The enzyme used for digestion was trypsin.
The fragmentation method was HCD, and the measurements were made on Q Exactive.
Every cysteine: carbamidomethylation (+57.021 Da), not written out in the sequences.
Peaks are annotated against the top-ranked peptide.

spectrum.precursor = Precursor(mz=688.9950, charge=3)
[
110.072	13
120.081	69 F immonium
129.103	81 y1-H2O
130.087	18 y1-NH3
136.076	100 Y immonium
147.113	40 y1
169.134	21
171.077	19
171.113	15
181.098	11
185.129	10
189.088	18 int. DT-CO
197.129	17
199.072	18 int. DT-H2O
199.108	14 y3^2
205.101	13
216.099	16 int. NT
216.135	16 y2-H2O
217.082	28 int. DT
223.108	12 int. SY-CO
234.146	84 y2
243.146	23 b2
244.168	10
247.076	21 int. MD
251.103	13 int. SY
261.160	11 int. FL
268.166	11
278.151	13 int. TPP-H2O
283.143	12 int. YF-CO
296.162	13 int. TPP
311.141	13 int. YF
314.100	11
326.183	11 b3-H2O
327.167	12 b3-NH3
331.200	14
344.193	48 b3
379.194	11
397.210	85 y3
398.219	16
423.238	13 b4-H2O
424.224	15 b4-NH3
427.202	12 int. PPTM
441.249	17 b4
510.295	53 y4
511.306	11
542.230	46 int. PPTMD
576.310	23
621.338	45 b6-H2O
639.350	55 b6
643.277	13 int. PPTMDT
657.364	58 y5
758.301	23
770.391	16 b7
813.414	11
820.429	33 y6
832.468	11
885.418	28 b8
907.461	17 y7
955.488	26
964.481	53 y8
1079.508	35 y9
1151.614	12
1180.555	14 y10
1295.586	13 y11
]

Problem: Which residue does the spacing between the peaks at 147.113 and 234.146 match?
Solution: Observed 87.033, residue mass 87.032, matched to serine (S).

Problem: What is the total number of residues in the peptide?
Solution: Number of residues: 18.

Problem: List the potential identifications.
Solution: KNTPPTMDTDGSYFLYSK (99%)

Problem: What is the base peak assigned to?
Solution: m/z 136.076 represents Y immonium, namely the immonium ion of tyrosine.

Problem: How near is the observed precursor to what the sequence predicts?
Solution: The error is +5.9 ppm relative to the theoretical m/z of 688.9909.

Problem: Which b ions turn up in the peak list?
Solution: b2, b3, b4, b6, b7 and b8.

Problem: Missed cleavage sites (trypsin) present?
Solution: Yes; the enzyme missed 1, after K1.